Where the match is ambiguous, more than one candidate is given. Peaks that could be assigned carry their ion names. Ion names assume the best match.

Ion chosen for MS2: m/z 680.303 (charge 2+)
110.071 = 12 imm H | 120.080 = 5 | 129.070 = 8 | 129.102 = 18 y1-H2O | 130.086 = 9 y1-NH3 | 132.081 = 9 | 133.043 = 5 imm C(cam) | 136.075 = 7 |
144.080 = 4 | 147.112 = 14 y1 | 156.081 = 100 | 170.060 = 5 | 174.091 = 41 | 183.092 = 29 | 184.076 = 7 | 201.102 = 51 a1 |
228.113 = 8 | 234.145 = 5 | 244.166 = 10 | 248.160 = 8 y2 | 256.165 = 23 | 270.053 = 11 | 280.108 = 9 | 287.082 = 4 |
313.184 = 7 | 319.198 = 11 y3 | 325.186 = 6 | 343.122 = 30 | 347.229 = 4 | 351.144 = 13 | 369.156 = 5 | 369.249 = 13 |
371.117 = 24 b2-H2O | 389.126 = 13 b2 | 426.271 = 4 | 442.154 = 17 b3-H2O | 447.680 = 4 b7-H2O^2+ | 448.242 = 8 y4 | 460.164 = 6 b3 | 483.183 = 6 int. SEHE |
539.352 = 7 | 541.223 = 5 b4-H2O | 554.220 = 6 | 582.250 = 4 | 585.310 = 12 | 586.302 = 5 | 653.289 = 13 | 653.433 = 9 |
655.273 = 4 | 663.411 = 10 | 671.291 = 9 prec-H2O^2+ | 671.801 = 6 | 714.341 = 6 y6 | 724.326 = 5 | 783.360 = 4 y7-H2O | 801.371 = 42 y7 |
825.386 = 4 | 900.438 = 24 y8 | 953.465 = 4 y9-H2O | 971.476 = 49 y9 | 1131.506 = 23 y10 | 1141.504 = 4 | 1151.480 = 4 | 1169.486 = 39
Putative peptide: [Acetyl]-WC[Carbamidomethyl]AVSEHEATK 0.85
Mods: acetylation on the N-terminus and carbamidomethylation on C2
Bonds covered: 9 of 10
Protein: Serotransferrin (TF, P02787)
Residues the ladder does not order: E6-H7

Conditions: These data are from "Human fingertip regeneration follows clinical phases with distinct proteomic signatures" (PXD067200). The origin of the sample is Homo sapiens. Sample details: material: wound fluid; clinical group: fingertip amputation wound; treatment: silicone finger cap. Proteins were cut into peptides with trypsin. Measurements were performed with Q Exactive HF as the instrument.